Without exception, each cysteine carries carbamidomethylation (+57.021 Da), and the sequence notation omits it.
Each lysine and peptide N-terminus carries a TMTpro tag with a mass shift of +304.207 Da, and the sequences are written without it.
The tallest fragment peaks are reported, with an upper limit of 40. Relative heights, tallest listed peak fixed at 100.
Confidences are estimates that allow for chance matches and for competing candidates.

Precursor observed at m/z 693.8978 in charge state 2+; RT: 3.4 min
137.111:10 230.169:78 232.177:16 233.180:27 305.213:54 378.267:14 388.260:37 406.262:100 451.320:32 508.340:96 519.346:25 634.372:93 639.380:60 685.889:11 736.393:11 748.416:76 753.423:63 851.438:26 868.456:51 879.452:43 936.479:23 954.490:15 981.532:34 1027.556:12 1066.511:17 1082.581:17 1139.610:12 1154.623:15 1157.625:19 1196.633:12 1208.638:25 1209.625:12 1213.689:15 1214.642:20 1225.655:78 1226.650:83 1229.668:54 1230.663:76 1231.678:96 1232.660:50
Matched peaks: {"cleaved tag": 305.213, "a1+": 378.267, "b1+": 406.262, "y1+": 451.320, "y2+": 508.340, "b2+": 519.346, "b3+": 634.372, "y3+": 639.380, "y4-NH3+": 736.393, "b4+": 748.416, "y4+": 753.423, "y5+": 868.456, "b5+": 879.452, "b6+": 936.479, "y6+": 981.532}
Leading candidate: TIDNMGK 0.99
Elemental formula: C47[13C]14H105N11[15N]4O18S; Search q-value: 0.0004; Taxon: Homo sapiens; Residues the ladder does not order: none

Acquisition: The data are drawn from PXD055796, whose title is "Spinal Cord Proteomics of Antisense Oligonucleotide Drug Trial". Organism(s): Homo sapiens. Protease: trypsin. The measurements used Orbitrap Astral as the mass spectrometer and HCD for fragmentation.